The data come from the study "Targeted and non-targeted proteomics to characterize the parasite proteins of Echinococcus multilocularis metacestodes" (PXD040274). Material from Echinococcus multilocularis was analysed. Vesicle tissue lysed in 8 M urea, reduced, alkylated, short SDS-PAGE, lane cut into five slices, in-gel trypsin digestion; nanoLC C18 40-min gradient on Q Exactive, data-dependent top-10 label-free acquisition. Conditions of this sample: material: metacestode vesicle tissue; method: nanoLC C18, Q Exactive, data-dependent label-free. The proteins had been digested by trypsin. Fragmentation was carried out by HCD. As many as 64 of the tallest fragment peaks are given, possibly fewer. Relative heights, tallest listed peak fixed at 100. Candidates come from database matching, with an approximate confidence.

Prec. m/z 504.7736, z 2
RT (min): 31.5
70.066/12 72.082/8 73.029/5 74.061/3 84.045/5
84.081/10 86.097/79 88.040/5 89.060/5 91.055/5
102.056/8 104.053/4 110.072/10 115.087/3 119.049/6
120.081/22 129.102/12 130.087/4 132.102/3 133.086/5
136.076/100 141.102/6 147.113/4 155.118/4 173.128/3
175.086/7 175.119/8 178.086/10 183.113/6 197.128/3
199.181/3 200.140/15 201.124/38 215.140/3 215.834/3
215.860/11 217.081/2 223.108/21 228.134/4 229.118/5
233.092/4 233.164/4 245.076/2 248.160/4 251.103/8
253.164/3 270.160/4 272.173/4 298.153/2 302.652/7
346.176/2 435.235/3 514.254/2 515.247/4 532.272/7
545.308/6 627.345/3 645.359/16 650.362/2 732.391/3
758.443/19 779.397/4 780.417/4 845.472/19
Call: YSLLRDEL
Match probability: 0.99
Alternatives: nothing close
Modifications: none
Mass error: +3.8 ppm
Matched intensity: 59%
Bonds covered: 5 of 7
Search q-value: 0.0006
Protein match: Thioredoxin fold (EmuJ_000359800, A0A068XW94)
Protein positions: 406-413
Taxon: Echinococcus multilocularis
Stretches of unproven order: R5-E7
Labelled peaks:
  84.045 Imm-E-H2O
  86.097 Imm-L/I
  88.040 Imm-D
  102.056 Imm-E
  132.102 y1
  136.076 Imm-Y
  173.128 int(SL-CO)
  183.113 int(SL-H2O)
  201.124 int(SL)
  217.081 int(DE-CO)
  223.108 a2
  233.092 b2-H2O
  245.076 int(DE)
  251.103 b2
  346.176 b3-H2O
  515.247 y4-NH3
  532.272 y4
  627.345 y5-H2O
  645.359 y5
  758.443 y6
  845.472 y7